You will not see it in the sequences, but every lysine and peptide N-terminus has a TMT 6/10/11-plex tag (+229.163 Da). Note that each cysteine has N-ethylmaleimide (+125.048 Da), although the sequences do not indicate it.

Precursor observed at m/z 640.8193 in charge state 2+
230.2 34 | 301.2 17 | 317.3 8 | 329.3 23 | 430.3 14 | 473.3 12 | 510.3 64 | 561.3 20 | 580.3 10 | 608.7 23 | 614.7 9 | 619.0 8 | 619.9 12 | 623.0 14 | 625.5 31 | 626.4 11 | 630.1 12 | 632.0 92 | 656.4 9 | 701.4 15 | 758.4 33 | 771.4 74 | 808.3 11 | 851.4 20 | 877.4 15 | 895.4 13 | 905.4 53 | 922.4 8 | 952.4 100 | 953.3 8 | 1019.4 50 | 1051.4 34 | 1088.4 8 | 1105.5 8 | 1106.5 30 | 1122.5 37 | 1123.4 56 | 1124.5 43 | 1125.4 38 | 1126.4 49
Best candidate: VGSCGFNSR
Estimated confidence: 99%
Mods: only the fixed ones
Formula: C51[13C]4H86N15[15N]O17S
Share of listed intensity explained: 44%
Bond coverage: 8 of 8
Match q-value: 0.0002
Measured neutral mass: 1279.624 Da
Residues whose order the peaks leave open: none
Peak assignments: 580.3 y5; 808.3 y6; 895.4 y7; 952.4 y8; 329.3 b1; 473.3 b3; 701.4 b4; 758.4 b5; 905.4 b6; 1019.4 b7; 1106.5 b8; 1088.4 b8-H2O; 301.2 a1; 877.4 y7-H2O or a6; 632.0 p-H2O++; 953.3 y8 isotope

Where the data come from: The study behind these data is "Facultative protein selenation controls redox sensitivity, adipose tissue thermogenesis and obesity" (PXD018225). The sample was prepared from Mus musculus. The peptides result from digestion with trypsin. Mass spectrometer LTQ Orbitrap Velos, fragmentation CID. Expect fragment mass errors of up to 0.5 m/z.